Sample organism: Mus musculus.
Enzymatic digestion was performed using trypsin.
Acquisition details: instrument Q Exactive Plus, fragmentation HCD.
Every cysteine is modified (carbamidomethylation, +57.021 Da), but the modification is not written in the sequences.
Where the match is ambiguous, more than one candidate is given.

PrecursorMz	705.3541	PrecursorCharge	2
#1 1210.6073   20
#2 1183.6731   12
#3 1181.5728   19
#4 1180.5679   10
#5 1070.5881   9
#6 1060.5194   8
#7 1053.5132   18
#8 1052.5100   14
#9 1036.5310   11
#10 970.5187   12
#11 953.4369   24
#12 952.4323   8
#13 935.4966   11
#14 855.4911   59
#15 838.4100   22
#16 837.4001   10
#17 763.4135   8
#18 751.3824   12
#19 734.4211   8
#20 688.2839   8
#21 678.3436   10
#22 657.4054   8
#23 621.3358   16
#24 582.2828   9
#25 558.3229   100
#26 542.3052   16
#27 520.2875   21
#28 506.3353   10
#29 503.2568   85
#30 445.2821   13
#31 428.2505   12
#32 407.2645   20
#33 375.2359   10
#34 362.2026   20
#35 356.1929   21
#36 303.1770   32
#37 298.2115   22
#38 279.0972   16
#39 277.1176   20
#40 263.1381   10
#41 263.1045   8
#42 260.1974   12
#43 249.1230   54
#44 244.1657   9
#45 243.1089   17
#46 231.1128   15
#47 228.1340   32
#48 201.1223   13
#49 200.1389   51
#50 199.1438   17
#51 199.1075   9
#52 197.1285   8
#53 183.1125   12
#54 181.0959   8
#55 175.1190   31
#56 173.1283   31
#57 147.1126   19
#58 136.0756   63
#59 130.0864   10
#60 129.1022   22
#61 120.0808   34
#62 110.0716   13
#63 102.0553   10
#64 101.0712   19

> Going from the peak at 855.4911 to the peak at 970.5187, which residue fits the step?
Taking the difference yields 115.0276, in agreement with aspartate (D), residue mass 115.0269.

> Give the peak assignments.
  147.11 y1 +K
  362.20 y3 +SQ
  558.32 y5 +PV
  855.49 y8 +PTV
  428.25 y8^2
  970.52 y9 +D
  277.12 b2 +EF
  129.10 y1-H2O
  130.09 y1-NH3
  102.06 a1
  249.12 a2
  101.07 immonium Q
  120.08 immonium F
  136.08 immonium Y

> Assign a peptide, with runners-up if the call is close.
EFYDPTVPVSQK (0.99)

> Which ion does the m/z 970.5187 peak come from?
The m/z 970.5187 peak is y9, meaning the last 9 residues (DPTVPVSQK), charge 1+.

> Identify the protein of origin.
Claudin-5 (Cldn5, O54942), residues 146 to 157.

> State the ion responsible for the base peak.
m/z 558.3229 is identified as y5, representing the last 5 residues (PVSQK), charge 1+.

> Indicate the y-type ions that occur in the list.
y1, y3, y5, y8 and y9.